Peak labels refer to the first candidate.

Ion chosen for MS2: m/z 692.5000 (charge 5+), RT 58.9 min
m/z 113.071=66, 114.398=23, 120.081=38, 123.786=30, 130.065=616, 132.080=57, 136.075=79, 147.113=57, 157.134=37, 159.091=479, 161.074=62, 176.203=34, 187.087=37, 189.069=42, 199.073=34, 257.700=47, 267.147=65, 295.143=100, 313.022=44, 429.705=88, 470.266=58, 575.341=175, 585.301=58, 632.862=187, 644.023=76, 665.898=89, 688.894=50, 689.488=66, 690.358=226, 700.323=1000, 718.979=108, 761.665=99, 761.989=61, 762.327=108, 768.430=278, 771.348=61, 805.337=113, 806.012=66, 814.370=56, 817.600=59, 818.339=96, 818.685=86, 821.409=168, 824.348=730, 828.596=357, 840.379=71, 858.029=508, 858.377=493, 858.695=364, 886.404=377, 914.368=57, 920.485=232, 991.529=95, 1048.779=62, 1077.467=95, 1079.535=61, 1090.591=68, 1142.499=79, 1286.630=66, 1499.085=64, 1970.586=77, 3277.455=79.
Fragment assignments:
m/z 700.32: b6
m/z 824.35: y21(3+)
m/z 858.03: y22(3+)
m/z 159.09: immonium W
m/z 886.40: b7
m/z 690.36: y6
m/z 575.34: y5
m/z 821.41: y7
m/z 805.34: y20(3+)
m/z 761.67: y19(3+)
m/z 1077.47: y18(2+)
m/z 840.38: y14(2+)
m/z 161.07: internal-GM-CO
m/z 470.27: b4
m/z 585.30: b5
m/z 147.11: y1
m/z 688.89: p-NH3(5+)
m/z 189.07: internal-GM
ID: RLAEDDWTGMESEEENKKDDEEMDIDTVK as its M+1 isotope (75%) / RLAEDDWTGMESEEEN[Deamidated]KKDDEEMDIDTVK (15%)
The extra dalton could be deamidation or an isotope peak.
Protein: Snurportin-1 (SNUPN, O95149) | Precursor neutral mass: 3457.464 Da (M+1 peak)

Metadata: Sample: Homo sapiens. The proteins underwent trypsin digestion. Fragmentation | HCD.